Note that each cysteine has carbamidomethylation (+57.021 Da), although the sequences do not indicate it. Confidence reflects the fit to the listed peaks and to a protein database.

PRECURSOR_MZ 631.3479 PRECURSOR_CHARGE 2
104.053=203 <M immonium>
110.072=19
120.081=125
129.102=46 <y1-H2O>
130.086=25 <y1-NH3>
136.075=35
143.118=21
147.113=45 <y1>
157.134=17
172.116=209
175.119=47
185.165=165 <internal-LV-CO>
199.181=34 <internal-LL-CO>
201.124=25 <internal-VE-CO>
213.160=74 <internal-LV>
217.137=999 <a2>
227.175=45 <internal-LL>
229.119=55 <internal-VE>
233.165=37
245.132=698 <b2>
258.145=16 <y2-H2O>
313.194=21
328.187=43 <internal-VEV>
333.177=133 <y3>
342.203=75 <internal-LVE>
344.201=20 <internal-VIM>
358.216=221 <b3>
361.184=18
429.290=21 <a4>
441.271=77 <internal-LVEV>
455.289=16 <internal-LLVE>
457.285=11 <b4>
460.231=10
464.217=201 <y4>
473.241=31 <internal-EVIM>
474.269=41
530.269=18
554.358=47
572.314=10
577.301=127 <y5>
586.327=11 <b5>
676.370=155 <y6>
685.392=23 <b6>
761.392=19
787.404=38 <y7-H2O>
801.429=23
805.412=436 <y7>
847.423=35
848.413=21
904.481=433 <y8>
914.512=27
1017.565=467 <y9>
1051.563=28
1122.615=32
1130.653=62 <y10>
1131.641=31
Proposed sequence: MLLVEVIMGEK
Conf.: secure, 99%
Modifications: none; Monoisotopic mass: 1260.6822 Da; Mass error: -0.7 ppm; Backbone bonds with an ion: 9 of 10; Precursor neutral mass: 1260.681 Da; Stretches of unproven order: G9-E10

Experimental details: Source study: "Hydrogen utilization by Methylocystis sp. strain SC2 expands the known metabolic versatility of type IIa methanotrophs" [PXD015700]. Sample: Methylocystis hydrogenophila. Conditions of this sample: strain: SC2; material: cells. The proteins were cleaved with trypsin. Tandem mass spectra were obtained on Q Exactive.